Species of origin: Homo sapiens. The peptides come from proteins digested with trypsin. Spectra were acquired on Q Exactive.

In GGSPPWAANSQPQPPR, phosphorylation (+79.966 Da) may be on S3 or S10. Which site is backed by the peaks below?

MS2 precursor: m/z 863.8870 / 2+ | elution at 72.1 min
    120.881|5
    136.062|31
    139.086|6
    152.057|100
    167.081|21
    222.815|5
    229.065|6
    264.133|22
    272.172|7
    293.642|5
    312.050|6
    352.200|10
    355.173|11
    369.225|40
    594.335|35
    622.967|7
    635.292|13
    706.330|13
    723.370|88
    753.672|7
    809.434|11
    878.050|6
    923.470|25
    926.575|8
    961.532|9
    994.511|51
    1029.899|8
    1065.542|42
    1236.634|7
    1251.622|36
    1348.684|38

Compatible with y13++ at 723.370, y9 at 994.511 and y10 at 1065.542: S3. Not compatible: S10. The modification is located at S3, i.e. GGS[+79.9663]PPWAANSQPQPPR.

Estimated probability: 99%
Peak assignments:
723.370 → y13++
994.511 → y9
1065.542 → y10
369.225 → y3
1348.684 → y12
1251.622 → y11
594.335 → y5
923.470 → y8
635.292 → b7-H3PO4
706.330 → b8-H3PO4
809.434 → y7
352.200 → y3-NH3
272.172 → y2